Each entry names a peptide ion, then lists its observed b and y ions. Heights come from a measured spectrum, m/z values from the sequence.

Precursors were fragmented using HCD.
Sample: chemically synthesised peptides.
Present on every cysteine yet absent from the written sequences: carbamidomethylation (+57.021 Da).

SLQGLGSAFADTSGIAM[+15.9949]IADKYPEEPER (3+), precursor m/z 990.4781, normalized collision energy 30
[
mz 175.119 abund 21 "y1"
mz 201.123 abund 25 "b2"
mz 329.182 abund 15 "b3"
mz 386.203 abund 34 "b4"
mz 401.214 abund 47 "y3"
mz 499.287 abund 6 "b5"
mz 524.259 abund 4 "y8(2+)"
mz 530.257 abund 20 "y4"
mz 617.291 abund 3 "y10(2+)"
mz 714.378 abund 4 "b8"
mz 747.351 abund 3 "y12(2+)"
mz 756.352 abund 100 "y6"
mz 782.869 abund 4 "y13(2+)"
mz 839.411 abund 2 "y14(2+)"
mz 867.922 abund 5 "y15(2+)"
mz 911.438 abund 11 "y16(2+)"
mz 919.416 abund 39 "y7"
mz 961.962 abund 16 "y17(2+)"
mz 1019.475 abund 10 "y18(2+)"
mz 1047.510 abund 33 "y8"
mz 1054.994 abund 18 "y19(2+)"
mz 1128.528 abund 15 "y20(2+)"
mz 1162.537 abund 19 "y9"
mz 1164.047 abund 8 "y21(2+)"
mz 1207.563 abund 7 "y22(2+)"
mz 1233.575 abund 29 "y10"
mz 1235.590 abund 4 "b13"
mz 1236.073 abund 22 "y23(2+)"
mz 1292.612 abund 3 "b14"
mz 1292.615 abund 3 "y24(2+)"
mz 1321.126 abund 7 "y25(2+)"
mz 1346.659 abund 15 "y11"
mz 1493.694 abund 5 "y12"
mz 1564.731 abund 13 "y13"
mz 1734.837 abund 4 "y15"
mz 1922.916 abund 2 "y17"
]

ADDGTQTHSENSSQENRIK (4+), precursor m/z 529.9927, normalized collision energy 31
[
mz 147.113 abund 8 "y1"
mz 187.071 abund 36 "b2"
mz 302.098 abund 6 "b3"
mz 476.899 abund 7 "y12(3+)"
mz 586.950 abund 12 "y15(3+)"
mz 605.958 abund 51 "y16(3+)"
mz 644.300 abund 100 "y17(3+)"
mz 646.315 abund 16 "y11(2+)"
mz 659.383 abund 11 "y5"
mz 682.642 abund 54 "y18(3+)"
mz 714.845 abund 17 "y12(2+)"
mz 765.369 abund 21 "y13(2+)"
mz 829.398 abund 10 "y14(2+)"
]

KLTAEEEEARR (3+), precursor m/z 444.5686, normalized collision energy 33
[
mz 175.119 abund 9 "y1"
mz 201.632 abund 5 "y3(2+)"
mz 242.186 abund 3 "b2"
mz 266.154 abund 4 "y4(2+)"
mz 330.675 abund 6 "y5(2+)"
mz 331.220 abund 1 "y2"
mz 343.234 abund 1 "b3"
mz 395.196 abund 9 "y6(2+)"
mz 402.257 abund 3 "y3"
mz 459.717 abund 5 "y7(2+)"
mz 495.236 abund 16 "y8(2+)"
mz 501.243 abund 1 "b9(2+)"
mz 531.300 abund 2 "y4"
mz 543.314 abund 1 "b5"
mz 545.760 abund 100 "y9(2+)"
mz 579.293 abund 1 "b10(2+)"
mz 602.302 abund 83 "y10(2+)"
mz 660.342 abund 2 "y5"
mz 672.356 abund 1 "b6"
mz 789.385 abund 1 "y6"
mz 918.428 abund 1 "y7"
mz 930.441 abund 1 "b8"
mz 989.465 abund 1 "y8"
mz 1090.512 abund 1 "y9"
]

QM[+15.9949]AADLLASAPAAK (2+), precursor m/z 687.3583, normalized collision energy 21
[
mz 147.113 abund 7 "y1"
mz 218.150 abund 5 "y2"
mz 276.101 abund 25 "b2"
mz 289.187 abund 2 "y3"
mz 347.138 abund 8 "b3"
mz 386.240 abund 59 "y4"
mz 418.175 abund 8 "b4"
mz 457.277 abund 26 "y5"
mz 514.293 abund 1 "y11(2+)"
mz 533.202 abund 6 "b5"
mz 544.309 abund 52 "y6"
mz 549.811 abund 2 "y12(2+)"
mz 615.346 abund 100 "y7"
mz 623.329 abund 3 "y13(2+)"
mz 728.430 abund 65 "y8"
mz 759.371 abund 8 "b7"
mz 830.408 abund 4 "b8"
mz 841.514 abund 25 "y9"
mz 917.440 abund 2 "b9"
mz 956.541 abund 25 "y10"
mz 988.477 abund 5 "b10"
mz 1027.578 abund 14 "y11"
mz 1098.615 abund 24 "y12"
mz 1156.567 abund 1 "b12"
mz 1227.604 abund 1 "b13"
mz 1245.651 abund 1 "y13"
]

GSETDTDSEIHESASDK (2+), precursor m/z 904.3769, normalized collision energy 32
[
mz 274.103 abund 30 "b3"
mz 507.241 abund 64 "y5"
mz 636.284 abund 50 "y6"
mz 767.829 abund 49 "y14(2+)"
mz 773.342 abund 100 "y7"
mz 886.427 abund 35 "y8"
mz 1102.501 abund 39 "y10"
mz 1217.528 abund 47 "y11"
mz 1318.576 abund 50 "y12"
mz 1433.603 abund 51 "y13"
mz 1534.650 abund 34 "y14"
]